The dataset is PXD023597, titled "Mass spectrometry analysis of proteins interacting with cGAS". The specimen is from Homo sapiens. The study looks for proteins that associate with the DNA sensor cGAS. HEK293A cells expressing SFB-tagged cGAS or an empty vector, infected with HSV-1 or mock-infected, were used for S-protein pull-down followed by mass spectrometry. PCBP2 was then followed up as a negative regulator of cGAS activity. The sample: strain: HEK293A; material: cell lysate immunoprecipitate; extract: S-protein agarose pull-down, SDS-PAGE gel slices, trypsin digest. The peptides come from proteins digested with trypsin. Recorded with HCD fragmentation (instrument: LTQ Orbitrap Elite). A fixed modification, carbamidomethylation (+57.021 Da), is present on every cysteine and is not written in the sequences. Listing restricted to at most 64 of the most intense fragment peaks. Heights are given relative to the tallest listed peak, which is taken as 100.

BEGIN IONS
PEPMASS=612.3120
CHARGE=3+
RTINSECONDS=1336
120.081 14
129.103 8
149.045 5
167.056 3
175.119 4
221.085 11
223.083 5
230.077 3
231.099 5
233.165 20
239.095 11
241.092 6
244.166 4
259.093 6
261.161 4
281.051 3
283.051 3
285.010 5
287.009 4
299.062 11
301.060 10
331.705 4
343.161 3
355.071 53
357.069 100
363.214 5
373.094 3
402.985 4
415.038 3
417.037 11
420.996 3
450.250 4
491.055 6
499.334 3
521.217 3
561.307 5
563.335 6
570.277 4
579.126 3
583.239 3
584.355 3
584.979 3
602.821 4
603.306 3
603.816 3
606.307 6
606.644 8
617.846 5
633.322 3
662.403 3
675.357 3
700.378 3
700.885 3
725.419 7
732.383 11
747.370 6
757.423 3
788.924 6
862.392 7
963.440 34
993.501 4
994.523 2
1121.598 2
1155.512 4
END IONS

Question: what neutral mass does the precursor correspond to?
The neutral mass is 1833.914 Da, from (m/z − 1.00728) × 3.

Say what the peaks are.
175.12 -> y1 +R | 450.25 -> y3 +M[+15.9949]K | 563.34 -> y4 +I | 662.40 -> y5 +V | 331.71 -> y5++ | 993.50 -> y8 +DTD | 1121.60 -> y9 +K | 561.31 -> y9++ | 617.85 -> y10++ +I | 675.36 -> y11++ +D | 732.38 -> y12++ +N | 788.92 -> y13++ +I | 259.09 -> b2 +EE | 499.33 -> y4-CH4SO | 700.38 -> y12-CH4SO++ | 583.24 -> b5-H2O | 1155.51 -> b10-H2O | 231.10 -> a2 | 606.31 -> precursor-H2O+++ | 606.64 -> precursor-NH3+++ | 700.89 -> y12-CH4SO++ isotope

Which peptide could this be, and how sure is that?
* EEINDIKDTDVIM[+15.9949]KR - near certain, 99%